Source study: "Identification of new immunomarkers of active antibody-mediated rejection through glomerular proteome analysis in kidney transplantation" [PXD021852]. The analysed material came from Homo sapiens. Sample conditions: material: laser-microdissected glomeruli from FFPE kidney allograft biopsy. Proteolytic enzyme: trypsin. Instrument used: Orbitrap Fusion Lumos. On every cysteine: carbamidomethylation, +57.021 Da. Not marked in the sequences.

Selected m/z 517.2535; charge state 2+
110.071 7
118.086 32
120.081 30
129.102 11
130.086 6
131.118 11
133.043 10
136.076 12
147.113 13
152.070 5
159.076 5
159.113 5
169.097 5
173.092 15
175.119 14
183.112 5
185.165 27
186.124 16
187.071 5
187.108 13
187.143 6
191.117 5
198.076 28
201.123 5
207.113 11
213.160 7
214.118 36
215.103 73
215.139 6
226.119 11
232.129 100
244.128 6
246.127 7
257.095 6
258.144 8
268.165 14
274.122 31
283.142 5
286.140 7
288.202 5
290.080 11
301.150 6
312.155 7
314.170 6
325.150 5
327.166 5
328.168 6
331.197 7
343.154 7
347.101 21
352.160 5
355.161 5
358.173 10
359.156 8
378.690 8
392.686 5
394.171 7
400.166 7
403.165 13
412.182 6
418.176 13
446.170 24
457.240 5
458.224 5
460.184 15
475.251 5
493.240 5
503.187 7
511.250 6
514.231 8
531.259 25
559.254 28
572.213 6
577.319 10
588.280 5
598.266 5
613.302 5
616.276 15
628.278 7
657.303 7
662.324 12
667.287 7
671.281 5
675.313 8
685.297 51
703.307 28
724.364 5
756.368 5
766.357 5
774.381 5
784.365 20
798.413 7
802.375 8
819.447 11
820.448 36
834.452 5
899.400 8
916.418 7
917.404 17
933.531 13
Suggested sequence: LCEGVGSVNV
Confidence: 0.99
Competing matches: none found
Modifications: only the fixed ones
Formula: C42H72N12O16S
Calculated mass: 1032.4910 Da
Peak identities: 118.086 y1 | 232.129 y2 | 331.197 y3 | 475.251 y5 | 274.122 b2 | 403.165 b3 | 460.184 b4 | 559.254 b5 | 616.276 b6 | 703.307 b7 | 802.375 b8 | 916.418 b9 | 214.118 y2-H2O | 215.103 y2-NH3 | 314.170 y3-NH3 | 457.240 y5-H2O | 458.224 y5-NH3 | 598.266 b6-H2O | 685.297 b7-H2O | 784.365 b8-H2O | 899.400 b9-NH3 | 246.127 a2 | 531.259 a5 | 588.280 a6 | 675.313 a7 | 774.381 a8 | 226.119 internal VGS-H2O | 244.128 internal VGS | 283.142 internal SVN-H2O | 286.140 internal EGV | 301.150 internal SVN | 347.101 internal CEG | 358.173 internal GSVN | 446.170 internal CEGV | 133.043 imm. C(cam)